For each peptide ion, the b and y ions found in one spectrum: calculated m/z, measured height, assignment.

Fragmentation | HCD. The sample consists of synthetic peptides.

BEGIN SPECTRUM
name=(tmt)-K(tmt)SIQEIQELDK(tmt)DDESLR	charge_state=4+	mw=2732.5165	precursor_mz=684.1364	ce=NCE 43
• 175.1190 (66) "y1"
• 288.2030 (9) "y2"
• 294.2177 (14) "b1++"
• 337.7337 (31) "b2++"
• 375.2350 (25) "y3"
• 394.2757 (31) "b3++"
• 458.3050 (54) "b4++"
• 504.2776 (53) "y4"
• 522.8263 (100) "b5++"
• 546.2983 (29) "y7++"
• 579.3683 (22) "b6++"
• 587.4281 (11) "b1"
• 603.8118 (3) "y8++"
• 619.3046 (36) "y5"
• 643.3976 (21) "b7++"
• 660.3538 (8) "y9++"
• 674.4601 (6) "b2"
• 705.7470 (2) "b12+++"
• 707.9189 (13) "b8++"
• 724.8751 (4) "y10++"
• 734.3315 (7) "y6"
• 744.0893 (3) "b13+++"
• 764.4610 (2) "b9++"
• 787.1035 (2) "b14+++"
• 787.5442 (4) "b3"
• 788.9044 (3) "y11++"
• 816.1142 (2) "b15+++"
• 821.9744 (3) "b10++"
• 845.4465 (4) "y12++"
• 853.8089 (2) "b16+++"
• 909.9678 (2) "y13++"
• 1000.6034 (2) "b11++"
• 1044.6454 (8) "b5"
• 1091.5895 (5) "y7"
• 1157.7294 (2) "b6"
• 1206.6163 (3) "y8"
END SPECTRUM

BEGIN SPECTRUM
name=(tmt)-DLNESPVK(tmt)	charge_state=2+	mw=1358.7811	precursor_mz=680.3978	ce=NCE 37
• 345.1971 (100) "b1"
• 376.2757 (82) "y1"
• 458.2812 (40) "b2"
• 475.3441 (8) "y2"
• 572.3242 (31) "b3"
• 572.3969 (95) "y3"
• 659.4290 (69) "y4"
• 701.3668 (78) "b4"
• 788.3987 (74) "b5"
• 885.4515 (13) "b6"
• 902.5145 (30) "y6"
• 984.5200 (27) "b7"
• 1015.5985 (24) "y7"
END SPECTRUM

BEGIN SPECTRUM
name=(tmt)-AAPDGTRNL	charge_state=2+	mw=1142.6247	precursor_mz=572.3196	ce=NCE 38
• 132.1019 (2) "y1"
• 246.1448 (5) "y2"
• 301.2073 (40) "b1"
• 372.2444 (54) "b2"
• 386.7010 (1) "y7++"
• 402.2459 (2) "y3"
• 449.7508 (23) "b7++"
• 469.2972 (1) "b3"
• 503.2936 (1) "y4"
• 506.7723 (9) "b8++"
• 560.3151 (100) "y5"
• 584.3242 (84) "b4"
• 641.3456 (13) "b5"
• 675.3420 (2) "y6"
• 742.3933 (9) "b6"
• 772.3948 (17) "y7"
• 843.4319 (11) "y8"
END SPECTRUM

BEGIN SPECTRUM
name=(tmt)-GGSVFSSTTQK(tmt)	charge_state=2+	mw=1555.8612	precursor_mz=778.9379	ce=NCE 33
• 287.1917 (15) "b1"
• 344.2131 (17) "b2"
• 376.2757 (100) "y1"
• 431.2452 (42) "b3"
• 504.3343 (30) "y2"
• 530.3136 (56) "b4"
• 605.3820 (32) "y3"
• 677.3820 (40) "b5"
• 706.4297 (16) "y4"
• 764.4140 (28) "b6"
• 793.4617 (33) "y5"
• 851.4460 (21) "b7"
• 880.4937 (51) "y6"
• 952.4937 (19) "b8"
• 1027.5621 (40) "y7"
• 1053.5414 (16) "b9"
• 1181.6000 (23) "b10"
• 1270.6841 (12) "y10"
END SPECTRUM

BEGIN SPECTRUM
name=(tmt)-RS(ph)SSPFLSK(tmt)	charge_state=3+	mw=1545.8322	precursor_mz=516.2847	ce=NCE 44
• 193.6393 (25) "b1++"
• 277.1385 (27) "b2++"
• 320.6545 (3) "b3++"
• 364.1705 (3) "b4++"
• 376.2757 (43) "y1"
• 386.2713 (9) "b1"
• 412.6969 (2) "b5++"
• 463.3078 (100) "y2"
• 486.2311 (2) "b6++"
• 576.3918 (43) "y3"
• 723.4603 (14) "y4"
• 820.5130 (10) "y5"
END SPECTRUM

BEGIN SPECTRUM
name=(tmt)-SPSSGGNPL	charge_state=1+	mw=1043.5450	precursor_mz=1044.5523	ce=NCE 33
• 229.1547 (15) "y2"
• 317.2022 (40) "b1"
• 343.1976 (2) "y3"
• 501.2870 (14) "b3"
• 544.2725 (2) "y6"
• 588.3190 (14) "b4"
• 645.3405 (11) "b5"
• 702.3620 (19) "b6"
• 728.3574 (35) "y8"
• 816.4049 (100) "b7"
• 913.4577 (7) "b8"
END SPECTRUM

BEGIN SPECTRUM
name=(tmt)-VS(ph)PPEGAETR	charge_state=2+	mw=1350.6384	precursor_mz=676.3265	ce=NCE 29
• 175.1190 (7) "y1"
• 276.1666 (31) "y2"
• 329.2386 (13) "b1"
• 496.2370 (40) "b2"
• 533.2678 (10) "y5"
• 662.3104 (2) "y6"
• 759.3632 (2) "y7"
• 819.3851 (4) "b5"
• 856.4159 (100) "y8"
• 947.4437 (1) "b7"
• 1023.4143 (1) "y9"
• 1076.4863 (7) "b8"
END SPECTRUM

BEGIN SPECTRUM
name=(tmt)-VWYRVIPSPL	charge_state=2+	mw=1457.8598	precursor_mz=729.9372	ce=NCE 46
• 132.1019 (1) "y1"
• 229.1547 (100) "y2"
• 316.1867 (9) "y3"
• 329.2386 (53) "b1"
• 413.2395 (4) "y4"
• 467.2790 (6) "b5++"
• 515.3179 (41) "b2"
• 523.8210 (2) "b6++"
• 526.3235 (1) "y5"
• 678.3813 (20) "b3"
• 781.4930 (2) "y7"
• 834.4824 (7) "b4"
• 933.5508 (3) "b5"
• 944.5564 (2) "y8"
• 1046.6349 (2) "b6"
• 1130.6357 (3) "y9"
END SPECTRUM

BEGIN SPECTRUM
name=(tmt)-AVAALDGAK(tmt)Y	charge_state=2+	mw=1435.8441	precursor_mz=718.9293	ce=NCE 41
• 182.0812 (3) "y1"
• 301.2073 (100) "b1"
• 400.2757 (66) "b2"
• 471.3128 (75) "b3"
• 539.3391 (24) "y2"
• 542.3500 (54) "b4"
• 610.3762 (7) "y3"
• 655.4340 (14) "b5"
• 667.3976 (61) "y4"
• 770.4610 (40) "b6"
• 782.4246 (23) "y5"
• 827.4824 (13) "b7"
• 895.5087 (9) "y6"
• 898.5195 (12) "b8"
• 966.5458 (10) "y7"
• 1037.5829 (12) "y8"
• 1136.6512 (3) "y9"
END SPECTRUM